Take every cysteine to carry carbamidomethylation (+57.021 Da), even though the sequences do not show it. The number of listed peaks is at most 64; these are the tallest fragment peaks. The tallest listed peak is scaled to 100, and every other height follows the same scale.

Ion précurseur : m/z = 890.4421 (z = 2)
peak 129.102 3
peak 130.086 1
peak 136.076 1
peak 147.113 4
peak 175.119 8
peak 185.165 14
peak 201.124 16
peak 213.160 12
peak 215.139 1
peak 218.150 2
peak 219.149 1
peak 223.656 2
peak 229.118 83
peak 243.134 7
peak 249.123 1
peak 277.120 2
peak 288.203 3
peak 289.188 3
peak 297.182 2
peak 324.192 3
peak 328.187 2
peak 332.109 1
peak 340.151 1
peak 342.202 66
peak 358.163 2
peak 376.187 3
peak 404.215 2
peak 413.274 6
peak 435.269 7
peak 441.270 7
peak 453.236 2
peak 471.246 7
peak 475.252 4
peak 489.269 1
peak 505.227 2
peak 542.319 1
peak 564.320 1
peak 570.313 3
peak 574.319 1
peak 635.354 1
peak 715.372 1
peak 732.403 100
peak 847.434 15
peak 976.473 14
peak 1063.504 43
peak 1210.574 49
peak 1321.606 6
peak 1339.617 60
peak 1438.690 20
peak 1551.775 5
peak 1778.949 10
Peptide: VELVEFSEDPAEFIR
ID confidence: 99%
Monoisotopic mass: 1778.8727 Da; Order not shown by the fragments: V1-E2
Fragment assignments:
m/z 175.12: y1
m/z 185.17: internal LV-CO
m/z 201.12: a2
m/z 213.16: internal LV
m/z 215.14: internal EL-CO
m/z 229.12: b2
m/z 243.13: internal EL
m/z 249.12: internal EF-CO
m/z 277.12: internal EF
m/z 288.20: y2
m/z 324.19: b3-H2O
m/z 332.11: internal SED
m/z 342.20: b3
m/z 376.19: internal VEF
m/z 413.27: a4
m/z 435.27: y3
m/z 441.27: b4
m/z 471.25: internal ELVE
m/z 489.27: internal LVEF
m/z 542.32: a5
m/z 564.32: y4
m/z 570.31: b5
m/z 635.35: y5
m/z 715.37: y6-NH3
m/z 732.40: y6
m/z 847.43: y7
m/z 976.47: y8
m/z 1063.50: y9
m/z 1210.57: y10
m/z 1321.61: y11-H2O
m/z 1339.62: y11
m/z 1438.69: y12
m/z 1551.78: y13

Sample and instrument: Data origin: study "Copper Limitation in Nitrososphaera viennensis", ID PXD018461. The sample was taken from Nitrososphaera viennensis EN76. Conditions of this sample: strain: EN76; material: cells; treatment: copper limitation (TETA chelator); time: 13 days; extract: TRIzol protein extract. Cleaved with trypsin. The data come from Q Exactive Plus. These are deconvoluted peaks, so an ion of higher charge, the precursor included, can appear at its 1+ m/z.